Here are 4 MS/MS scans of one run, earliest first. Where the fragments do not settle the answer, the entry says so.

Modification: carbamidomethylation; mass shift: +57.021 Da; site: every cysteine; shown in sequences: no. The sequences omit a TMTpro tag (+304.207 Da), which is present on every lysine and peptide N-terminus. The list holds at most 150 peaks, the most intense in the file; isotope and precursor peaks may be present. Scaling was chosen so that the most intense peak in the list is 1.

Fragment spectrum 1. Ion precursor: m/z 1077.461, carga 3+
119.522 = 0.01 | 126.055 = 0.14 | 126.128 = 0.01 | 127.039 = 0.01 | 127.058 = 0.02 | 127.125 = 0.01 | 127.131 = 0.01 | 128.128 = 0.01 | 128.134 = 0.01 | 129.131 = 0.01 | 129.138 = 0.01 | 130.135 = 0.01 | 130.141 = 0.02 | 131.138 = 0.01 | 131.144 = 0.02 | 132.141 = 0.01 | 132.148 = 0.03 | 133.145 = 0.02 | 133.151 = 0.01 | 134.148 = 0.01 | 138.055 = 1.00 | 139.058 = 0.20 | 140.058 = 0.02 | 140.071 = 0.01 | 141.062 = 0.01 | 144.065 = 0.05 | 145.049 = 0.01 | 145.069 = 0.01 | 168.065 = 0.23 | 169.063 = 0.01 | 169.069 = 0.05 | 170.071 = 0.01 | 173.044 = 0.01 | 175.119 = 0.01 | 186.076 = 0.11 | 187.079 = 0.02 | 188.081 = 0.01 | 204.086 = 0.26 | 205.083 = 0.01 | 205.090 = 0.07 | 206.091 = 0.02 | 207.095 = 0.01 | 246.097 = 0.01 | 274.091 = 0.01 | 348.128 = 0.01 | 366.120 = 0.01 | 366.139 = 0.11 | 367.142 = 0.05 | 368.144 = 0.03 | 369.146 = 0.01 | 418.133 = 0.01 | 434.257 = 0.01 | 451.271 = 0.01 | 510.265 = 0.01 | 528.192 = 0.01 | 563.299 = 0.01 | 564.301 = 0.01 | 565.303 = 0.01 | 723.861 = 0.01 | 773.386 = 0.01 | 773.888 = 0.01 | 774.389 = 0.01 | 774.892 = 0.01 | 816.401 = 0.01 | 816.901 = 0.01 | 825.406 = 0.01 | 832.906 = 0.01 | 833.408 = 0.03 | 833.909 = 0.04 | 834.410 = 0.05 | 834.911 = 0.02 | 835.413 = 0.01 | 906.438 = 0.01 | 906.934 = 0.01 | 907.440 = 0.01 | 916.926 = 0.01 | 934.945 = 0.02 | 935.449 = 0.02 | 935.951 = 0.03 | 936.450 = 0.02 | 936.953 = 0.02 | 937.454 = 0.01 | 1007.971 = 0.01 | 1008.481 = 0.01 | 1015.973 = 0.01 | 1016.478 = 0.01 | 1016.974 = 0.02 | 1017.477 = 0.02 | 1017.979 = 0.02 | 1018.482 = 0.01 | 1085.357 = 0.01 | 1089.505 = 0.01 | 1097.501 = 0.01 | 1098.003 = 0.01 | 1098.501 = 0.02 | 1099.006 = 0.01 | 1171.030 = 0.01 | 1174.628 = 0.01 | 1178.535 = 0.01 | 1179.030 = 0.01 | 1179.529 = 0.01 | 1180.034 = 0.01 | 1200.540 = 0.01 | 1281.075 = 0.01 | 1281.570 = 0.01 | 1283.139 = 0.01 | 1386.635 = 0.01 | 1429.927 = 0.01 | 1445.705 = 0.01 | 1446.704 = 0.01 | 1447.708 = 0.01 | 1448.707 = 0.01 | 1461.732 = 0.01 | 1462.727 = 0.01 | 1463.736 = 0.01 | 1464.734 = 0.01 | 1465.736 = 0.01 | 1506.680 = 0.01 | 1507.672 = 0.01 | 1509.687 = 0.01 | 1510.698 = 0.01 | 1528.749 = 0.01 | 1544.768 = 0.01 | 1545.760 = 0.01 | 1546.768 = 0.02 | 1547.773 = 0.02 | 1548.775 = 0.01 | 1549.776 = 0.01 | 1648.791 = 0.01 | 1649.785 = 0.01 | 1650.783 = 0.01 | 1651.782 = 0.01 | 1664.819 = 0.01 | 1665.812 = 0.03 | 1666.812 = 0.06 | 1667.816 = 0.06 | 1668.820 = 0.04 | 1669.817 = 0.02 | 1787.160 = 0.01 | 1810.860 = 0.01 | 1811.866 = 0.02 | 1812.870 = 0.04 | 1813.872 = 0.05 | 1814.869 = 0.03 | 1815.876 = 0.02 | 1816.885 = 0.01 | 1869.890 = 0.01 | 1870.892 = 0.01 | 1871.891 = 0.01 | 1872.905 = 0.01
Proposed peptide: no confident match
Observed mass: 3229.361 Da

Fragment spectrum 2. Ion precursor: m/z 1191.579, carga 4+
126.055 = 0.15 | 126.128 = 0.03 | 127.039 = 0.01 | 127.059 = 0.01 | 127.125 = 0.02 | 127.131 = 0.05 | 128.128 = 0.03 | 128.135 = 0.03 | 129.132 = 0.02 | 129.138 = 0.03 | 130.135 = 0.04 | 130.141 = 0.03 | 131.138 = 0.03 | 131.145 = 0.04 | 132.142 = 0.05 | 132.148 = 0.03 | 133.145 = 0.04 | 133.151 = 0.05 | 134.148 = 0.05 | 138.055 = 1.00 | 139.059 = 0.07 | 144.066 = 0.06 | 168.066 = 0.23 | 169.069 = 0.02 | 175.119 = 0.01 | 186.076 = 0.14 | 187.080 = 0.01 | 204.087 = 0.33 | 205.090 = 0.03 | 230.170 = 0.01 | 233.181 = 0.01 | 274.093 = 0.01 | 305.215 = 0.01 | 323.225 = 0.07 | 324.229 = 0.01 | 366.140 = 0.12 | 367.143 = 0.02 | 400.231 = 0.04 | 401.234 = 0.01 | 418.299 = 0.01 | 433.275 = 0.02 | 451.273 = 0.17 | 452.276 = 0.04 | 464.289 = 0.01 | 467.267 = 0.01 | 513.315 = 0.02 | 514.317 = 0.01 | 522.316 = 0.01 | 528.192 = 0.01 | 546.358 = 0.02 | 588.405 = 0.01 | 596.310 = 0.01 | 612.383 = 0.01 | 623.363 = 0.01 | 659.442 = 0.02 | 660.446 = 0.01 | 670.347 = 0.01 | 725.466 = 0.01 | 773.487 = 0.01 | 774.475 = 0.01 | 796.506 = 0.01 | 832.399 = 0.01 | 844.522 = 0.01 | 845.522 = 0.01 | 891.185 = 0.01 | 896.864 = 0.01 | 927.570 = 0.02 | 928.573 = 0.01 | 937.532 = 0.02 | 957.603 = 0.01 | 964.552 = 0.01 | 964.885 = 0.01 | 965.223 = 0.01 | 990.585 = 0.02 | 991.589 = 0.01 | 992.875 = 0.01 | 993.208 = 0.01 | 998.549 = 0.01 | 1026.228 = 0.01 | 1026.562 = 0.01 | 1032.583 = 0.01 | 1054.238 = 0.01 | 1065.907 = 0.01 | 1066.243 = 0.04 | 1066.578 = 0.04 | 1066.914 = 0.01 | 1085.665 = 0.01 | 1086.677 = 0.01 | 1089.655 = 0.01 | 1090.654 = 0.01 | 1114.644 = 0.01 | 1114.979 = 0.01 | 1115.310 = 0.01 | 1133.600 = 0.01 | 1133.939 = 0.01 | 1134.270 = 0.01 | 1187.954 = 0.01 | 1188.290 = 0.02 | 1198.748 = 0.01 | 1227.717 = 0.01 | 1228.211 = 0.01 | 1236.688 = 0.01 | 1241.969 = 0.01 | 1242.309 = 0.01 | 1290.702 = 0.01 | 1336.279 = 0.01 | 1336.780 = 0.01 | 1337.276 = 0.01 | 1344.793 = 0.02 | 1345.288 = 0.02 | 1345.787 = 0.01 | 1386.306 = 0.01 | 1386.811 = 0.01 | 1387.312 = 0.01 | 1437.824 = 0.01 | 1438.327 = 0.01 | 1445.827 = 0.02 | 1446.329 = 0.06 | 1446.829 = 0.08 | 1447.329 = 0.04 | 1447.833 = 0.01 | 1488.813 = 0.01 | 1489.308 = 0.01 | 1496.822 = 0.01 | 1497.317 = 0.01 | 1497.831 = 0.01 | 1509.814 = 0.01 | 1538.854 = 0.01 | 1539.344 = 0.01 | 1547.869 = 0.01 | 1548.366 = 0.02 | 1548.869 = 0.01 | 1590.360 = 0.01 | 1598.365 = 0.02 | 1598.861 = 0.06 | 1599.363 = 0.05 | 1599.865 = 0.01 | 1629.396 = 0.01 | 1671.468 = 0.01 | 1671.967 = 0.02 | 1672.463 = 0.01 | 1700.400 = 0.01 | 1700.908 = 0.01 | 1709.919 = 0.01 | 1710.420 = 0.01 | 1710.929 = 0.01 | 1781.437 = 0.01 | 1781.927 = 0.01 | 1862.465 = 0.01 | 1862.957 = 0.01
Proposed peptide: unidentified
Observed mass: 4762.287 Da

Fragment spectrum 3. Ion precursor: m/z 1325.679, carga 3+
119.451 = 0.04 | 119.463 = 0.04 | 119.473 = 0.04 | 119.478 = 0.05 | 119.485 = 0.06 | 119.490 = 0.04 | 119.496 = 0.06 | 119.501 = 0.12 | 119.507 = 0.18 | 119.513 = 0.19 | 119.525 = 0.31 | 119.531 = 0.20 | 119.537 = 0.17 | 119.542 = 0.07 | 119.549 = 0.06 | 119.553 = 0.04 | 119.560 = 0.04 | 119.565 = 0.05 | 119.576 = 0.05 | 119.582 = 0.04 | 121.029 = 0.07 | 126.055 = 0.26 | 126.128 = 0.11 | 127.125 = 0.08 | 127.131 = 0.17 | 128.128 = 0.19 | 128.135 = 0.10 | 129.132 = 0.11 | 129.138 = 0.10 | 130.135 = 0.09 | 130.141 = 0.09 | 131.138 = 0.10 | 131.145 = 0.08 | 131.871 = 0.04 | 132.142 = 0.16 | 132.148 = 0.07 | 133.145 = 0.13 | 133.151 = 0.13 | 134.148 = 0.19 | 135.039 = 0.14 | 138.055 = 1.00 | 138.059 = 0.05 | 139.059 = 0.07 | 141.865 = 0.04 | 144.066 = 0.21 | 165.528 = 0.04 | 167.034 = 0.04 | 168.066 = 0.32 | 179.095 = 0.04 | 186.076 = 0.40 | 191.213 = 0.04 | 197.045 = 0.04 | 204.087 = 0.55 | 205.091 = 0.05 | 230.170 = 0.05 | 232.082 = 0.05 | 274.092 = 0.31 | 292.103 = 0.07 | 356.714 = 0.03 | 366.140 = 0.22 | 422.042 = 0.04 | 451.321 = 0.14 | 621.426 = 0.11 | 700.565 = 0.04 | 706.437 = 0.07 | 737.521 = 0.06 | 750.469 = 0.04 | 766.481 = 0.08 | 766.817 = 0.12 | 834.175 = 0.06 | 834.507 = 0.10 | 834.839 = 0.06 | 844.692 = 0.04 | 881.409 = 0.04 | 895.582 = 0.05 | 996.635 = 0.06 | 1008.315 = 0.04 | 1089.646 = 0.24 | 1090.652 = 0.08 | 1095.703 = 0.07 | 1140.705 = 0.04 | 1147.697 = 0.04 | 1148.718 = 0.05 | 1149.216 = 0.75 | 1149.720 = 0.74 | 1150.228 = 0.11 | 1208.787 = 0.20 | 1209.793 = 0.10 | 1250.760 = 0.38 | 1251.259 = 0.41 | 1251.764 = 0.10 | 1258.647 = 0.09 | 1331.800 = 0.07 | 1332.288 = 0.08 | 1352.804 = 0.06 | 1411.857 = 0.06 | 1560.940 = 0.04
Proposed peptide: KSATVIPEIEGIK and O-linked sugar of composition HexNAc3Hex3NeuAc2 (+1677.587 Da), position not fixed by the fragments
How sure: 0.90
Observed mass: 3974.015 Da
Annotated peaks:
138.055 → HexNAc fragment
1149.216 → Y0^2
1149.720 → Y0^2 isotope
204.087 → HexNAc
1251.259 → Y1^2 isotope
186.076 → HexNAc-H2O
1250.760 → Y1^2
168.066 → HexNAc-2H2O
274.092 → NeuAc-H2O
1089.646 → y7
366.140 → HexHexNAc
144.066 → HexNAc fragment
1208.787 → b6
134.148 → tag reporter
128.128 → tag reporter
127.131 → tag reporter
132.142 → tag reporter
451.321 → y1
133.145 → tag reporter
133.151 → tag reporter
766.817 → Y0^3 isotope
126.128 → tag reporter
1150.228 → Y0^2 2nd isotope
129.132 → tag reporter
621.426 → y3
834.507 → Y1^3 isotope
129.138 → tag reporter
131.138 → tag reporter
1209.793 → b6 isotope
128.135 → tag reporter
1251.764 → Y1^2 2nd isotope
130.141 → tag reporter
130.135 → tag reporter
766.481 → Y0^3
127.125 → tag reporter
1090.652 → y7 isotope
131.145 → tag reporter
132.148 → tag reporter
292.103 → NeuAc
1095.703 → b5
139.059 → HexNAc fragment isotope
996.635 → b4
834.839 → Y1^3 2nd isotope
834.175 → Y1^3
737.521 → b1
895.582 → b3
205.091 → HexNAc isotope
750.469 → y4

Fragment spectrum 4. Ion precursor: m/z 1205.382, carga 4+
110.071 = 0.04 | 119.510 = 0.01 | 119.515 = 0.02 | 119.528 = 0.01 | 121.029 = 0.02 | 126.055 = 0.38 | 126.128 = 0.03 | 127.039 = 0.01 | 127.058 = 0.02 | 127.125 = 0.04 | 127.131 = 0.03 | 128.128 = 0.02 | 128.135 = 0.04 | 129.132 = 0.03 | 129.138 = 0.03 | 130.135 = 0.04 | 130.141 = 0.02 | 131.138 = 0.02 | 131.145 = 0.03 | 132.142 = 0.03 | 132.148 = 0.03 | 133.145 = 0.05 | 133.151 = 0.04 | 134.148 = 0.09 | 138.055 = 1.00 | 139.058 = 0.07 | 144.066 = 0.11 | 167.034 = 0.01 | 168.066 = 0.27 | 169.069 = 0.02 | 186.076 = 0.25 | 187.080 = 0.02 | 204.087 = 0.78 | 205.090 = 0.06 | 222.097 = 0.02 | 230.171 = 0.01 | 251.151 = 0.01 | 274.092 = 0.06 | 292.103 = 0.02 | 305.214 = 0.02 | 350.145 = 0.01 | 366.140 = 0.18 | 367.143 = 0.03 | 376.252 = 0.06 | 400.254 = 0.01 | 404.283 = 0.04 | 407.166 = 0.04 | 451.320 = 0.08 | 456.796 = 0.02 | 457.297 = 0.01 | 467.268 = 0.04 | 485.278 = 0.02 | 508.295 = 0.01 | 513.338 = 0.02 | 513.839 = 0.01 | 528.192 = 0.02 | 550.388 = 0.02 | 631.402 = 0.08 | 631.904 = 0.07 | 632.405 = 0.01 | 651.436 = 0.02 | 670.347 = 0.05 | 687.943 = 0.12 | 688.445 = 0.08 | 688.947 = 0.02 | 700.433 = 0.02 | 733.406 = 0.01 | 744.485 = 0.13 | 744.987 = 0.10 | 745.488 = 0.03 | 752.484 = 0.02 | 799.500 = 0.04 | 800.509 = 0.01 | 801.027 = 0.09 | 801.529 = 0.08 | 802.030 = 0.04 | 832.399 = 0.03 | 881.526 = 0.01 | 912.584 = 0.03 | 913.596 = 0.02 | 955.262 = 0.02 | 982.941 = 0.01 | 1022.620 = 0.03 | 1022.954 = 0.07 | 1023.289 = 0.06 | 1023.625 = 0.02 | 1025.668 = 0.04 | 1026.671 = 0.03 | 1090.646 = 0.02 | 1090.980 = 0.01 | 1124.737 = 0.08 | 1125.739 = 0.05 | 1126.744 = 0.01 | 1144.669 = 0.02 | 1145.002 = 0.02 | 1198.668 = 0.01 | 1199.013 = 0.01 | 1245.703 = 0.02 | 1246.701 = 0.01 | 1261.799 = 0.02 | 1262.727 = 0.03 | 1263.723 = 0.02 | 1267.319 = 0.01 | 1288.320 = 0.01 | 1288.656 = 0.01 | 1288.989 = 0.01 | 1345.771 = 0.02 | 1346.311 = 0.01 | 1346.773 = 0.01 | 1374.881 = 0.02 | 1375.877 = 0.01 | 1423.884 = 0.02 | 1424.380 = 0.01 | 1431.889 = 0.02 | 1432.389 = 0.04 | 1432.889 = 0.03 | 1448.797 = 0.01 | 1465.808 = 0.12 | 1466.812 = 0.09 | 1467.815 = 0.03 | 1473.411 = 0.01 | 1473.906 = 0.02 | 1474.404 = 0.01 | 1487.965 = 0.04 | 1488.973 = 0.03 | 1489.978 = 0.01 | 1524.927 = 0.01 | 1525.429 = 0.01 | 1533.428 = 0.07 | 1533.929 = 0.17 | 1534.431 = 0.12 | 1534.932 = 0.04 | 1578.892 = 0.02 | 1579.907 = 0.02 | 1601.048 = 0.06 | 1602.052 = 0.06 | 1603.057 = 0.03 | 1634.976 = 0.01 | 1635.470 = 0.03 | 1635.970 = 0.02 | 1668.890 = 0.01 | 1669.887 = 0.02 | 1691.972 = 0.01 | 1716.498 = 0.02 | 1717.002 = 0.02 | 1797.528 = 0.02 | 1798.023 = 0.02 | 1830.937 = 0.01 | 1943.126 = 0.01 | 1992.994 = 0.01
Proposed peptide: APLGGVILVHLIIPGLN[Glycan:HexNAc5Hex4NeuAc1]ETTVK with an M+1 precursor
How sure: 0.90
PTMs: an N-glycan of composition HexNAc5Hex4NeuAc1 on N17
Intensity explained: 79%
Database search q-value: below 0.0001
Species: Homo sapiens
Observed mass: 4817.499 Da (M+1 peak)
Annotated peaks:
138.055 → HexNAc fragment
204.087 → HexNAc
168.066 → HexNAc-2H2O
186.076 → HexNAc-H2O
366.140 → HexHexNAc
1533.929 → Y1^2 isotope
744.485 → b12^2
687.943 → b11^2
1534.431 → Y1^2 2nd isotope
144.066 → HexNAc fragment
744.987 → b12^2 isotope
134.148 → tag reporter
801.027 → b13^2
801.529 → b13^2 isotope
631.402 → b10^2
1124.737 → b9
451.320 → y1
688.445 → b11^2 isotope
1533.428 → Y1^2
631.904 → b10^2 isotope
1022.954 → Y1^3 isotope
139.058 → HexNAc fragment isotope
1601.048 → b13
274.092 → NeuAc-H2O
205.090 → HexNAc isotope
1602.052 → b13 isotope
376.252 → b1
1023.289 → Y1^3 2nd isotope
133.145 → tag reporter
1125.739 → b9 isotope
128.135 → tag reporter
1534.932 → Y1^2 3rd isotope
110.071 → imm H
133.151 → tag reporter
799.500 → b6
1025.668 → b8
1432.389 → Y0^2 isotope
130.135 → tag reporter
1487.965 → b12
127.125 → tag reporter
802.030 → b13^2 2nd isotope
1022.620 → Y1^3
1488.973 → b12 isotope
745.488 → b12^2 2nd isotope
1635.470 → Y2^2 isotope
126.128 → tag reporter
912.584 → b7
1432.889 → Y0^2 2nd isotope
127.131 → tag reporter
1262.727 → y9
367.143 → HexHexNAc isotope
129.138 → tag reporter
132.148 → tag reporter
131.145 → tag reporter
1603.057 → b13 2nd isotope
1026.671 → b8 isotope
129.132 → tag reporter
132.142 → tag reporter
752.484 → y4
1263.723 → y9 isotope
169.069 → HexNAc-2H2O isotope
1023.625 → Y1^3 3rd isotope
1261.799 → b10
130.141 → tag reporter
128.128 → tag reporter
1635.970 → Y2^2 2nd isotope
187.080 → HexNAc-H2O isotope
688.947 → b11^2 2nd isotope
651.436 → y3
1374.881 → b11
1245.703 → y9-17
550.388 → y2
528.192 → Hex2HexNAc
1090.646 → y7-18
305.214 → whole tag
292.103 → NeuAc
700.433 → b5
1431.889 → Y0^2
131.138 → tag reporter
632.405 → b10^2 2nd isotope
1246.701 → y9-17 isotope
800.509 → b6 isotope
1375.877 → b11 isotope
251.151 → internal-HL
1126.744 → b9 2nd isotope
881.526 → y5
1489.978 → b12 2nd isotope
1634.976 → Y2^2

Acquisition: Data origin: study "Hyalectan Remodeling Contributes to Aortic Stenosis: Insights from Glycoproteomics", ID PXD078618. The sample originates from Homo sapiens. Glycoproteomic profiling of human aortic valve leaflets to study extracellular matrix and proteoglycan (hyalectan) remodeling in calcific aortic valve disease. Control valves from transplant donors were compared with noncalcified and calcified regions of diseased valves, multiplexed by TMTpro labelling with a pooled reference channel. Conditions of this sample: material: aortic valve leaflet; extract: guanidine HCl extract, glycopeptide enriched (HILIC-Z); multiplexed groups: control valve, noncalcified and calcified regions of diseased valve, pooled reference. Protease: trypsin. MS2 spectra: HCD, acquired on Orbitrap Ascend.